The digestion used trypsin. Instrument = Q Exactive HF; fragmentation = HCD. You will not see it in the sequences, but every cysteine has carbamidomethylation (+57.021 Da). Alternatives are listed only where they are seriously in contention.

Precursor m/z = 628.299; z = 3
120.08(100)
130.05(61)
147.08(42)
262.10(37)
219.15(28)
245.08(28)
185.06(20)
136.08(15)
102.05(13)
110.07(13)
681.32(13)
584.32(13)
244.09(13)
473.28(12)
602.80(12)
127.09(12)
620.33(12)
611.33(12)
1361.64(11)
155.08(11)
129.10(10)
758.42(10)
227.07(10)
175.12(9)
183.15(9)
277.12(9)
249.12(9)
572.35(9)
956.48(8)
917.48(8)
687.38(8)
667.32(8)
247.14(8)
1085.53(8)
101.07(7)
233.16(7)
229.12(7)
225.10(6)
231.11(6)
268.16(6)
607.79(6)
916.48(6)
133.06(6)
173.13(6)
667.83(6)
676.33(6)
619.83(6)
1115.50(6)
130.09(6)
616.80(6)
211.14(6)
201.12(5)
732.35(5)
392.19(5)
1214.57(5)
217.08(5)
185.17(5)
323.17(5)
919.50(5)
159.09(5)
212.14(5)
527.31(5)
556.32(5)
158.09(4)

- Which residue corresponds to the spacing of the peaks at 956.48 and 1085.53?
  Delta = 129.05; match: glutamate (E) (residue mass 129.04).

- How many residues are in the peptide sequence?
  Residue count: 15.

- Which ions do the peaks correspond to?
  147.08 y1 +Q, 262.10 y2 +D, 247.14 b2 +FV, 584.32 b5 +SHL, 956.48 b8 +KED, 1085.53 b9 +E, 616.80 b10^2+ +F, 1361.64 b11 +E, 681.32 b11^2+, 130.05 y1-NH3, 244.09 y2-H2O, 245.08 y2-NH3, 607.79 b10-H2O^2+, 219.15 a2, 556.32 a5, 201.12 internal ID-CO, 225.10 internal SH, 229.12 internal ID, 249.12 internal EF-CO, 277.12 internal EF, 101.07 imm. Q, 102.05 imm. E, 110.07 imm. H, 120.08 imm. F

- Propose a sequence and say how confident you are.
  FVSHLKEDEFEFIDQ
ID confidence: confident, 99%

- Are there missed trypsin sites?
  n = 1; after K6.

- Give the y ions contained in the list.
  y1 and y2.

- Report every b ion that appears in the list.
  b2, b5, b8, b9, b10 and b11.